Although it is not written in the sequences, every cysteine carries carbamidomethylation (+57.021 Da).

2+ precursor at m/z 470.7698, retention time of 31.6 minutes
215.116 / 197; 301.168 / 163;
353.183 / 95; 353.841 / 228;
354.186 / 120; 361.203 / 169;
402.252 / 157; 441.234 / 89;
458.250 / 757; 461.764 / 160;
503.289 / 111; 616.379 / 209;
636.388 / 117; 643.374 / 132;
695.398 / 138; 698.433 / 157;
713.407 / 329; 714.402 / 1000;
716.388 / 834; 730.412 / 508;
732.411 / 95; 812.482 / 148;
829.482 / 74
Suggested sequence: QVAALPWR (0.98)
PTMs: none | Molecular formula: C44H69N13O10 | Precursor error: -4.2 ppm | Intensity explained: 28% | Bonds covered: 4 of 7 | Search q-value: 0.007 | Source protein: Phosphohydrolase, MutT/nudix family protein (CCNA_02354, A0A0H3CBV5) | Residues: 21-28 | Protein's organism: Caulobacter vibrioides | Measured neutral mass: 939.525 Da | Order not shown by the fragments: A3-L5, W7-R8
Annotation:
361.203 → y2
458.250 → y3
713.407 → y6
812.482 → y7
353.183 → b4-17
461.764 → parent-18(2+)

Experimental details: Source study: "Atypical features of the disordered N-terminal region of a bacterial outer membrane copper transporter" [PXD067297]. Species sampled: Caulobacter vibrioides NA1000. Sample details: strain: NA1000; medium: PYE. The enzyme used for digestion was trypsin. MS instrument: timsTOF Pro.